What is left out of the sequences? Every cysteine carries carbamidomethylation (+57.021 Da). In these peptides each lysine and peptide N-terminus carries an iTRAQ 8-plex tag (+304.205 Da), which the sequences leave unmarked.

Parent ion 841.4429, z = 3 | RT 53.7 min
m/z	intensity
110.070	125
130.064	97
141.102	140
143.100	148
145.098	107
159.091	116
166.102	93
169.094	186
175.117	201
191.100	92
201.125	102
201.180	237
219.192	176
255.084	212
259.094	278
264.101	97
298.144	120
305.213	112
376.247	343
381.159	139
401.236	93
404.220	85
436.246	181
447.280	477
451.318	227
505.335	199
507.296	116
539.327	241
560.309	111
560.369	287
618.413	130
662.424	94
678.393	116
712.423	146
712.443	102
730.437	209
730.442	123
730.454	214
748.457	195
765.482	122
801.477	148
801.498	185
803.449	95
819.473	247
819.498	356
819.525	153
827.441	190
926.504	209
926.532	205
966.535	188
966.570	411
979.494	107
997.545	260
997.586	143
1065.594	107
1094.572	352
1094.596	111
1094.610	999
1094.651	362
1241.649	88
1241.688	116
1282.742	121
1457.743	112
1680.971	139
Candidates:
#1 AALTSAFVTDFPAVN[Ammonia-loss]GLGVSAAR: 70%
#2 another sequence or form: 30%
Neutral mass: 2521.307 Da
Fragment assignments:
y1: 175.12
intact tag: 305.21
b1: 376.25
y4: 404.22
b2: 447.28
y6: 560.31
b3: 560.37
y8-H2O: 712.42
b5-H2O: 730.44
b5: 748.46
b6-H2O: 801.48
b6: 819.50
y9: 827.44
y10: 926.50
b7: 966.57
y11: 997.55
y12: 1094.60
y13: 1241.65
y15: 1457.74

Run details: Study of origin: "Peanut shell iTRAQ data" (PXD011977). The biological source of the sample is Arachis hypogaea. Conditions of this sample: run type: fraction series; material: shell; extract: high-pH reversed-phase peptide fraction; itraq channels: mixed treatment conditions. The digest was prepared with trypsin. Measured on TripleTOF 5600.